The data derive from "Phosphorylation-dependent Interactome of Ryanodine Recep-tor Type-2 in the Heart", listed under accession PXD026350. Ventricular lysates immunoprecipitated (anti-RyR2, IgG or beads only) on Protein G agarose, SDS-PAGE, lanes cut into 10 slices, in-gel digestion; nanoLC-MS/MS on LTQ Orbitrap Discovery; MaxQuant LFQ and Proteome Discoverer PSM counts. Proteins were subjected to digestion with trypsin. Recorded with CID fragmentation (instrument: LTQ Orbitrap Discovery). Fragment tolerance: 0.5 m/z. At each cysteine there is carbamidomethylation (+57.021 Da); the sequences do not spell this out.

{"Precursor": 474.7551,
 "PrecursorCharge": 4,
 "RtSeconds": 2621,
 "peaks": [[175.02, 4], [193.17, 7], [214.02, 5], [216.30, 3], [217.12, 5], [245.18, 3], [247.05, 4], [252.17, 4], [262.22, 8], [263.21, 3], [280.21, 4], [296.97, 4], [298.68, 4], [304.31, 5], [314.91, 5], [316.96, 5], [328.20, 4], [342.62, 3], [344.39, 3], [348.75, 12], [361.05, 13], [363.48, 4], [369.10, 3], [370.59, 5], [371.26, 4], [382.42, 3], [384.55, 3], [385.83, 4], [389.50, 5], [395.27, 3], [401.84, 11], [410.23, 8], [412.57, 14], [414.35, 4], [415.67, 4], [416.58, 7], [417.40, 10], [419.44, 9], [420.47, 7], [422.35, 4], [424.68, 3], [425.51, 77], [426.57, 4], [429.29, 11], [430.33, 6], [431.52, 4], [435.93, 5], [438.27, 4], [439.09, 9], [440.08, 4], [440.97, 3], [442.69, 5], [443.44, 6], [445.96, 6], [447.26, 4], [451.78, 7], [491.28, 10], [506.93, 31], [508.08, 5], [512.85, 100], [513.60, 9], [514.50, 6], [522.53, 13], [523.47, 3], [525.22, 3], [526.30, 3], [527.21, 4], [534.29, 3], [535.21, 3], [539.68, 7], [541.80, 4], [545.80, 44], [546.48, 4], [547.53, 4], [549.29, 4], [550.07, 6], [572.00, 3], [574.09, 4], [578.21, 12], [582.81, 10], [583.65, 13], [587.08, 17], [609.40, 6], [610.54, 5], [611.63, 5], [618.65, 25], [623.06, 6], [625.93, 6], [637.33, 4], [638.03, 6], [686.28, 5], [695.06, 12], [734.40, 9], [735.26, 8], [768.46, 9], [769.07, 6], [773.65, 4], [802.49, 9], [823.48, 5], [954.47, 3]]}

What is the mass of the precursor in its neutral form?
Computed: 1894.991 Da. Method: (m/z − 1.00728) × 4.

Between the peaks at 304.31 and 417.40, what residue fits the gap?
Difference 113.09, in line with leucine or isoleucine (L/I) (residue mass 113.08).

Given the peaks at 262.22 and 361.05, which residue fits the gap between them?
Observed difference: 98.83. Matching residue: valine (V). Residue mass: 99.07.

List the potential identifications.
  M(+15.99)NVFDTELKGLSKIER [99%]

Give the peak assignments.
y2+	304.31
y3+	417.40
y7+	802.49
y7++	401.84
y9++	522.53
y9+++	348.75
y10++	587.08
y11+++	425.51
y12++	695.06
y13++	768.46
y13+++	512.85
y14+++	545.80
b2+	262.22
b3+	361.05
y9-H2O++	513.60
y13-H2O+++	506.93
b4-NH3+	491.28

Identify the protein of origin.
Sarcoplasmic/endoplasmic reticulum calcium ATPase 2 (Atp2a2, O55143), residues 452 to 467.

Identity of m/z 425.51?
That peak, m/z 425.51, is y11+++: the last 11 residues (TELKGLSKIER), charge 3+.